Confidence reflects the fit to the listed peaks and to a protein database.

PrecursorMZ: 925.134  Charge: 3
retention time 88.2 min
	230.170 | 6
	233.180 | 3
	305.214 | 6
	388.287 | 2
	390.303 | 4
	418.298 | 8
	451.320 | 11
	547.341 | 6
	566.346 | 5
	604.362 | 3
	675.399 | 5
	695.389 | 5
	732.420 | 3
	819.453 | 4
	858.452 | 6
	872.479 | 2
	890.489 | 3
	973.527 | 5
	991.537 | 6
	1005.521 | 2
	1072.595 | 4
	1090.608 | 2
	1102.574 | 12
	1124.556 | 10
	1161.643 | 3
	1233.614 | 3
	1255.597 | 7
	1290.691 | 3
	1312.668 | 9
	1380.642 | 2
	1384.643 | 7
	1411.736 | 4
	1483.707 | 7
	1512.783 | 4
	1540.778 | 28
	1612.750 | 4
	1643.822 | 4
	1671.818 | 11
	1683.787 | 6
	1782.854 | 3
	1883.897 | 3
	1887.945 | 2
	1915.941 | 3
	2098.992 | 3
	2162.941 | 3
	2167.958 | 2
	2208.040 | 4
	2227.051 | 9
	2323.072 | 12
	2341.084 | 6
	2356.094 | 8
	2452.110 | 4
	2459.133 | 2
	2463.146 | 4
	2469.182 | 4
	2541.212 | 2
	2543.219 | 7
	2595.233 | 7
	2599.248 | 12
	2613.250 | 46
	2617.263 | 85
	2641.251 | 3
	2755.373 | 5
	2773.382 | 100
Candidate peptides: {"[TMTpro]-LEGAGSATVAEVEMPFYEDK[TMTpro] with a sodium ion in place of a proton (+21.982 Da); the site is not settled": 0.90}
Neutral mass: 2772.380 Da
Ion assignments:
parent: 2773.382
b13: 1540.778
y6: 1102.574
b19: 2323.072
y1: 451.320
b14: 1671.818
y18: 2227.051
b1: 418.298
y19: 2356.094
y9: 1483.707
y8: 1384.643
y11: 1683.787
b2: 547.341
whole tag: 305.214
y4: 858.452
b8: 991.537
b8-H2O: 973.527
y2: 566.346
y3: 695.389
b4: 675.399
a14: 1643.822
y10: 1612.750
b18: 2208.040
a13: 1512.783
b9-H2O: 1072.595
a1: 390.303
b6: 819.453
y7: 1233.614
b7: 890.489
b16: 1915.941
y16: 2098.992
b3: 604.362
b5: 732.420
y13: 1883.897
y12: 1782.854
b10: 1161.643
b11: 1290.691
b9: 1090.608
y5: 1005.521
a16: 1887.945
b7-H2O: 872.479

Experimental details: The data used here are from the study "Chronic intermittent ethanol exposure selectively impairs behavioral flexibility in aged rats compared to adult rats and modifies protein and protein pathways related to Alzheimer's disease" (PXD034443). Sampled organism(s): Rattus norvegicus. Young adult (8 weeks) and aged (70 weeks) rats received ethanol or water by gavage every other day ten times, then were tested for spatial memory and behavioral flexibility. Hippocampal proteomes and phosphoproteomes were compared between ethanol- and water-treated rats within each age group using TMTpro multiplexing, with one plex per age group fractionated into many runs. Conditions of this sample: material: hippocampus; time: young adult (8 weeks old at start); tmt mix: ethanol gavage and water gavage rats; fraction: 18. The protease here was trypsin. The instrument was Q Exactive HF.